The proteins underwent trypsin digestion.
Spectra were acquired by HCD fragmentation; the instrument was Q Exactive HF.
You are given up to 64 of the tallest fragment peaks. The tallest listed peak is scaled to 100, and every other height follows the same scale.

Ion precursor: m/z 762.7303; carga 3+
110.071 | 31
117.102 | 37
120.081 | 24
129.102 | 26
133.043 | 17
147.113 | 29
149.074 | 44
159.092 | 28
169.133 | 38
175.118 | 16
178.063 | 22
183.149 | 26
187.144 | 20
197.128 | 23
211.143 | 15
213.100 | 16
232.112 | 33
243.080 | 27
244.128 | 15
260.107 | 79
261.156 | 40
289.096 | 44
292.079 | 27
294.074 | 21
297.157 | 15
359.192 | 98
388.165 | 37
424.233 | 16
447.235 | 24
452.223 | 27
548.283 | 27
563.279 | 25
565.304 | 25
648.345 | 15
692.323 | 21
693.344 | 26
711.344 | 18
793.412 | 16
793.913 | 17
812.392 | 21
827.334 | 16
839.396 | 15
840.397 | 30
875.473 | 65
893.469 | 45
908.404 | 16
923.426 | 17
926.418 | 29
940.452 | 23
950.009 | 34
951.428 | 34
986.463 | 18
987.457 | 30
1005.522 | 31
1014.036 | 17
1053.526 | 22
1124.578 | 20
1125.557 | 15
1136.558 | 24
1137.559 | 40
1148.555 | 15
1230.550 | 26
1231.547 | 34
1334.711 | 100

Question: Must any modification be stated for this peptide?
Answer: Yes: carbamidomethylation on C2.

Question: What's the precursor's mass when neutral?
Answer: It comes to 2285.169 Da, via (m/z − 1.00728) × 3.

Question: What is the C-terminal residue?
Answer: It is lysine (K).

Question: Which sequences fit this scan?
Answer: VC(cam)QLSLGGHPLAIQTYTWNK (prob. 0.99)

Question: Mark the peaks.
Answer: 110.07 imm. H; 129.10 y1-H2O; 133.04 imm. C(cam); 147.11 y1; 159.09 imm. W; 232.11 a2; 244.13 y2-NH3; 260.11 b2; 261.16 y2; 388.17 b3; 447.24 y3; 548.28 y4; 711.34 y5; 793.41 y14(2+); 793.91 y14(2+)+i; 812.39 y6; 893.47 y16(2+); 923.43 y7-NH3; 940.45 y7; 950.01 y17(2+); 1005.52 y18-NH3(2+); 1014.04 y18(2+); 1053.53 y8; 1124.58 y9; 1334.71 y11

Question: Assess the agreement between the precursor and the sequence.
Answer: A theoretical m/z of 762.7282 puts the error at +2.8 ppm.